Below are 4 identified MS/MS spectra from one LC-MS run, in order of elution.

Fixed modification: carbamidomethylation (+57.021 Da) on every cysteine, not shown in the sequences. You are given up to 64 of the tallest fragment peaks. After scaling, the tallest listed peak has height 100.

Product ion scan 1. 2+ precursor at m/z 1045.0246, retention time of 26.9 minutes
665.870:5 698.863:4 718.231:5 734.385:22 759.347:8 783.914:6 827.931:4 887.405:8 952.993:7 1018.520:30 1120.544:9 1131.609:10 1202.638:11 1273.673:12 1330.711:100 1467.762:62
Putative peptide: ANSYSVHGAALGEKEVEATR [90%]
Elemental formula: C88H141N27O32
Matched intensity: 89%
Bonds covered: 7 of 19
Peak assignments: 734.385: y14++ | 759.347: b7+ | 783.914: y15++ | 887.405: b9+ | 1018.520: y9+ | 1131.609: y10+ | 1202.638: y11+ | 1273.673: y12+ | 1330.711: y13+ | 1467.762: y14+

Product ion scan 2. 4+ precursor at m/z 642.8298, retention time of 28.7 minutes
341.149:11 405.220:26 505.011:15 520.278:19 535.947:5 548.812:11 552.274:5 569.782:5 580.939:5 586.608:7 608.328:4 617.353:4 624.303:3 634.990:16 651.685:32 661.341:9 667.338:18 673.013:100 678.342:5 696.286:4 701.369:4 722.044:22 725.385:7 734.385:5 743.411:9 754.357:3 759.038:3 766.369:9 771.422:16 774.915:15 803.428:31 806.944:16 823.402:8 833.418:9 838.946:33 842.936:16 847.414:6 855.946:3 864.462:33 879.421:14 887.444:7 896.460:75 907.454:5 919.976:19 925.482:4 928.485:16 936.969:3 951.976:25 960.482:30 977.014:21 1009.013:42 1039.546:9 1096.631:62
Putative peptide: IYQFPQDAGPM(ox)AHPVRPHSYIK [90%]
Elemental formula: C118H174N32O31S
Matched intensity: 69%
Bonds covered: 9 of 21
Peak assignments: 341.149: internal PQD | 405.220: b3+ | 535.947: y14+++ | 548.812: y9++ | 552.274: b4+ | 617.353: y10++ | 673.013: y18+++ | 722.044: y19+++ | 771.422: y14-CH4SO++ | 774.915: y13++ | 803.428: y14++ | 806.944: y15-CH4SO++ | 838.946: y15++ | 864.462: y16-CH4SO++ | 887.444: y16-H2O++ | 896.460: y16++ | 928.485: y17-CH4SO++ | 951.976: y17-NH3++ | 960.482: y17++ | 977.014: y18-CH4SO++ | 1009.013: y18++ | 1096.631: y9+

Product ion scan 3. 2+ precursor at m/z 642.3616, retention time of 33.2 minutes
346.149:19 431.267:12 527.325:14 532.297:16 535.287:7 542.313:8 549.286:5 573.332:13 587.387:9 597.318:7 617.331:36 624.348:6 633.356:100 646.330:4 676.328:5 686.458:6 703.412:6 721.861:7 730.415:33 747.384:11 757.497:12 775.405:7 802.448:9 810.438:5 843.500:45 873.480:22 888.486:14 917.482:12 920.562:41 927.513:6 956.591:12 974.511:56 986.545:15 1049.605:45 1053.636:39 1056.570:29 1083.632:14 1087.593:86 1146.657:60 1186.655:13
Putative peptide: HPEYAVSVLLR [98%]
Elemental formula: C59H94N16O16
Matched intensity: 34%
Bonds covered: 6 of 10
Source protein: Albumin (ALB, P02769)
Position in protein: 361-371
Peak assignments: 346.149: b3-H2O+ | 587.387: y5+ | 633.356: precursor-H2O++ | 686.458: y6+ | 757.497: y7+ | 920.562: y8+ | 1049.605: y9+ | 1146.657: y10+

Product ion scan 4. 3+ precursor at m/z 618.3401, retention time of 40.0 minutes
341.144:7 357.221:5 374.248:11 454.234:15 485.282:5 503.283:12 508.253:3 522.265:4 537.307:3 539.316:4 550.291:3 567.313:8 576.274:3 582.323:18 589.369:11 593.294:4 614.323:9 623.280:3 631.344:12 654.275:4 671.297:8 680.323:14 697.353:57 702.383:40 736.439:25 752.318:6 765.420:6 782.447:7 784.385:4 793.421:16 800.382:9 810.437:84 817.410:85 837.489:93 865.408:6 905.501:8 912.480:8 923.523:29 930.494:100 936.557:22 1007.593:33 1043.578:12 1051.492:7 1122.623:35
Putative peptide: DLKPENLLLDAQENLK [90%]
Elemental formula: C81H137N21O28
Matched intensity: 60%
Bonds covered: 7 of 15
Peak assignments: 454.234: internal PENL | 503.283: y4+ | 567.313: b10-H2O++ | 614.323: y5-NH3+ | 631.344: y5+ | 680.323: b6-NH3+ | 697.353: b6+ | 702.383: y6+ | 782.447: a7+ | 793.421: b7-NH3+ | 800.382: y7-NH3+ | 810.437: b7+ | 817.410: y7+ | 912.480: y8-H2O+ | 923.523: b8+ | 930.494: y8+ | 1043.578: y9+
Likely interfering peptide: SVWLEDAFDR, 2+, precursor 619.30. Ions: 508.253: y4+ | 623.280: y5+ | 865.408: y7+ | 1051.492: y8+

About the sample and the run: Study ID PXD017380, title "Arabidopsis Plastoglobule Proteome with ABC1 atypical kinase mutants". Sample organism: Arabidopsis thaliana. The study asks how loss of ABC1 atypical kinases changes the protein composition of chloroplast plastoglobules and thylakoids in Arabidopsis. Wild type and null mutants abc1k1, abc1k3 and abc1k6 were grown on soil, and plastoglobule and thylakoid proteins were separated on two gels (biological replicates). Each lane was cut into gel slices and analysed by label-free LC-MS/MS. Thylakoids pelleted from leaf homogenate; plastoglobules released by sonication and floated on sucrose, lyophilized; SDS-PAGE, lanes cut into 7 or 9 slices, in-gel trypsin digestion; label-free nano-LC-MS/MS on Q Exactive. The sample: strain: Col-0; time: 2.5 weeks growth; medium: soil, 16 hour photoperiod. Enzyme used for proteolysis: trypsin. Instrument = Q Exactive.